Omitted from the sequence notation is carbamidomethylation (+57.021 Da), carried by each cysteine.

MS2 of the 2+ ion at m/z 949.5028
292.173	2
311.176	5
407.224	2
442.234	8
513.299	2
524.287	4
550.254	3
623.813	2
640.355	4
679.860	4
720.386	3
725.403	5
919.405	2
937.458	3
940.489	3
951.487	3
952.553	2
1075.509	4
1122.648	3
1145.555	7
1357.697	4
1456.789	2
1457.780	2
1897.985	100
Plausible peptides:
- GADVVVVLAHSGLSADPYK: 0.90
PTMs: none | Chemical formula: C85H136N22O27 | Theoretical neutral mass: 1896.9945 Da | Backbone bonds with an ion: 6 of 18 | Protein: 2',3'-cyclic-nucleotide 2'-phosphodiesterase/3'-nucleotidase (cpdB, P08331) | Protein positions: 216-234 | Neutral mass: 1896.991 Da | Stretches of unproven order: G1-V5, A9-H10, S11-D16, P17-K19
Ions assigned: 407.224 y(3)+, 442.234 b(5)+, 640.355 b(7)+, 720.386 y(14)-NH3++, 937.458 y(9)+, 940.489 parent-H2O++, 1145.555 y(11)+, 1357.697 y(13)+, 1456.789 y(14)+, 1457.780 y(14)+ 13C, 1897.985 parent+

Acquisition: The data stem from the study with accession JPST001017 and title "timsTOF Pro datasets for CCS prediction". Species of origin: Escherichia coli. Experimental condition: run type: fraction series; extract: tryptic digest, SCX StageTip fractionation; fraction: SCX fraction 1. The peptides come from proteins digested with trypsin. For these measurements the instrument was timsTOF Pro.